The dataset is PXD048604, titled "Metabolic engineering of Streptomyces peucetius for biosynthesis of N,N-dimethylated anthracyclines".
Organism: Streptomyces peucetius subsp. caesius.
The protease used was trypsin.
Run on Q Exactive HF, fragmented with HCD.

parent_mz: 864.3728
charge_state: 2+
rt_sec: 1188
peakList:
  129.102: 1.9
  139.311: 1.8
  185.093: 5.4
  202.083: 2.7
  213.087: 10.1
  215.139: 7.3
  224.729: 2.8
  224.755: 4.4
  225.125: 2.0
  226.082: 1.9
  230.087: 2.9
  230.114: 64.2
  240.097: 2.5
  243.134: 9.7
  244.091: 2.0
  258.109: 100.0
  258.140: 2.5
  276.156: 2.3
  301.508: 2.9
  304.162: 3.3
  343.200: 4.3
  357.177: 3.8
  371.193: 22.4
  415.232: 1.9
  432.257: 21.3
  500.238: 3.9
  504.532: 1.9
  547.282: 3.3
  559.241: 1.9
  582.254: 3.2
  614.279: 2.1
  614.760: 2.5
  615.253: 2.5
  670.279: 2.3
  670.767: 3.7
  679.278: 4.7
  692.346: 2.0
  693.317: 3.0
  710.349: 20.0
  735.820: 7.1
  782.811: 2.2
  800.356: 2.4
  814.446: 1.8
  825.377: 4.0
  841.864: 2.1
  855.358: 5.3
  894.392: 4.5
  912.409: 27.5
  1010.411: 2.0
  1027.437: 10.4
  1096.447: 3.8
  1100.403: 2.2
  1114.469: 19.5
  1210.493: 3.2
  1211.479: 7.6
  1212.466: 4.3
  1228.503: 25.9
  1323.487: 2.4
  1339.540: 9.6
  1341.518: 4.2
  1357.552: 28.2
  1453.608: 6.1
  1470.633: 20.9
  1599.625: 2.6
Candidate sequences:
1. [Carbamidomethyl]-AEIENSDSDYDREK [moderate, 70%]
Precursor neutral mass: 1726.731 Da
Annotated peaks: y2+ = 276.156, y3+ = 432.257, y4+ = 547.282, y5+ = 710.349, y6+ = 825.377, y7+ = 912.409, y8+ = 1027.437, y9+ = 1114.469, y10+ = 1228.503, y10++ = 614.760, y11+ = 1357.552, y11++ = 679.278, y12+ = 1470.633, y12++ = 735.820, b2+ = 258.109, b3+ = 371.193, b4+ = 500.238, b5+ = 614.279, y1-H2O+ = 129.102, y3-NH3+ = 415.232, y5-NH3+ = 693.317, y7-H2O+ = 894.392, y8-NH3+ = 1010.411, y9-H2O+ = 1096.447, y10-H2O+ = 1210.493, y10-NH3+ = 1211.479, y11-H2O+ = 1339.540, y11-H2O++ = 670.279, y11-NH3++ = 670.767, y12-NH3+ = 1453.608, b2-H2O+ = 240.097, b13-NH3++ = 782.811, a2+ = 230.114, a3+ = 343.200, precursor-H2O++ = 855.358, int. NS = 202.083, int. EI-CO = 215.139, int. EI-H2O = 225.125, int. EI = 243.134, int. IEN = 357.177